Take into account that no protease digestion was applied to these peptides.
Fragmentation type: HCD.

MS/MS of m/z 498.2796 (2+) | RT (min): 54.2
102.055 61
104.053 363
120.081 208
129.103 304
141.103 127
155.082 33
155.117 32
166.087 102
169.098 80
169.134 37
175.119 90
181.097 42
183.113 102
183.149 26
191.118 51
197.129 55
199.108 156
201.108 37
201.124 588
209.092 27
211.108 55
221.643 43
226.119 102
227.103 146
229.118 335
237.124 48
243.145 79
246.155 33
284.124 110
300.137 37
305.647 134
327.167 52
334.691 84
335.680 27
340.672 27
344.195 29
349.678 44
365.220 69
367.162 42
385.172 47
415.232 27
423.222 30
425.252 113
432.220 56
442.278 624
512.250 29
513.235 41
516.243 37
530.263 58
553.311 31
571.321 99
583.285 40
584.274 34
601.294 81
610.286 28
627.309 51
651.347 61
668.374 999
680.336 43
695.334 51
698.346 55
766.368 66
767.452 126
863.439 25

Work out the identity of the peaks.
175.12 -> y1, 246.16 -> y2, 442.28 -> y4, 221.64 -> y4++, 571.32 -> y5, 668.37 -> y6, 334.69 -> y6++, 229.12 -> b2, 425.25 -> y4-NH3, 553.31 -> y5-H2O, 211.11 -> b2-H2O, 102.06 -> a1, 201.12 -> a2, 169.13 -> internal-VP-CO, 197.13 -> internal-VP, 199.11 -> internal-PE-CO, 209.09 -> internal-PE-H2O, 227.10 -> internal-PE, 423.22 -> internal-VPEP

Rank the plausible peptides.
EVVPEPVAR
Probability correct: 99%

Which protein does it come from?
Deoxycytidine kinase (DCK, P27707), residues 49 to 57.